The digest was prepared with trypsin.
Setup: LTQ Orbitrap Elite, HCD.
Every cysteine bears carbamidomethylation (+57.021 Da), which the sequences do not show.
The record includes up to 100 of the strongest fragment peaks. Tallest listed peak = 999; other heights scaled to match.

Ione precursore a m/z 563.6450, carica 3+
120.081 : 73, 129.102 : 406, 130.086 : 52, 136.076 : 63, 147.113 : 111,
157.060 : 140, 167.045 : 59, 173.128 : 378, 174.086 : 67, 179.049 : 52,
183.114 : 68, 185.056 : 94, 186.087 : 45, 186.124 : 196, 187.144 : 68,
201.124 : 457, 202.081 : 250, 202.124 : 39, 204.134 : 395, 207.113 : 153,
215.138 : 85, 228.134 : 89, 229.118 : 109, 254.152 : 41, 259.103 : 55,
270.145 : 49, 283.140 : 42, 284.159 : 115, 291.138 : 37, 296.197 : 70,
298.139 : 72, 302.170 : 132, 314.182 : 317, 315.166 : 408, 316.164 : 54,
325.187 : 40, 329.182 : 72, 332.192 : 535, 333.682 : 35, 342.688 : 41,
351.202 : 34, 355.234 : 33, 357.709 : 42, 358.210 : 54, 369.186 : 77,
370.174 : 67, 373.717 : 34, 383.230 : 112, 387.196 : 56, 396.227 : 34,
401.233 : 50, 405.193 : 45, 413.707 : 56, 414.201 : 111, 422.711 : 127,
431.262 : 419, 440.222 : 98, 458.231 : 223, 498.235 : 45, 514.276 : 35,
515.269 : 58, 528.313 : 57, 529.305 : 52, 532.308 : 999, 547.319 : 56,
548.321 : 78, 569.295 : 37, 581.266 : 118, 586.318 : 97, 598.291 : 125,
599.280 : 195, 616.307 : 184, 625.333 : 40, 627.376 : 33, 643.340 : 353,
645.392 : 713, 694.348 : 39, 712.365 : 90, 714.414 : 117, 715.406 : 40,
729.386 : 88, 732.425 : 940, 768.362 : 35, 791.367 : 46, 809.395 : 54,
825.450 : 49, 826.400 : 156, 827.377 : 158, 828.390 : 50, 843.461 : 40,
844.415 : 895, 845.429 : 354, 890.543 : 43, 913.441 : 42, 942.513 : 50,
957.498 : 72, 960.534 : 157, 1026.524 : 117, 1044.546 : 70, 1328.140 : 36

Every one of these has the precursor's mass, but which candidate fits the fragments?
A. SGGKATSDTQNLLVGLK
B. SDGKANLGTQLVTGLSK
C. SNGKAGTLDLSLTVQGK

The answer is C, SNGKAGTLDLSLTVQGK. b and y ions with a match: 2 for A, 4 for B and 17 for C.

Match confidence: 0.99
Peak annotations: y1-H2O = 129.102 | y1-NH3 = 130.086 | y1 = 147.113 | int(LS-CO) = 173.128 | a2 = 174.086 | int(LS-H2O) = 183.114 | b2-NH3 = 185.056 | int(QG) = 186.087 | y2-H2O = 186.124 | int(TL-CO) = 187.144 | int(LS) = 201.124 | b2 = 202.081 | y2 = 204.134 | int(TL) = 215.138 | int(VQ) = 228.134 | int(LD) = 229.118 | b3 = 259.103 | int(SLT-H2O) = 284.159 | int(SLT) = 302.170 | y3-H2O = 314.182 | y3-NH3 = 315.166 | int(TVQ) = 329.182 | y3 = 332.192 | y7-H2O^2 = 357.709 | int(KAGT) = 358.210 | b4-H2O = 369.186 | b4-NH3 = 370.174 | b4 = 387.196 | b9-H2O^2 = 413.707 | b9-NH3^2 = 414.201 | b9^2 = 422.711 | y4 = 431.262 | b5-H2O = 440.222 | b5 = 458.231 | b6-NH3 = 498.235 | y10-H2O^2 = 528.313 | y5 = 532.308 | b7-H2O = 598.291 | b7-NH3 = 599.280 | b7 = 616.307 | y6-H2O = 627.376 | y6 = 645.392 | b8-NH3 = 712.365 | y7-H2O = 714.414 | b8 = 729.386 | y7 = 732.425 | b9-H2O = 826.400 | b9 = 844.415 | b10 = 957.498 | y9 = 960.534 | b11-H2O = 1026.524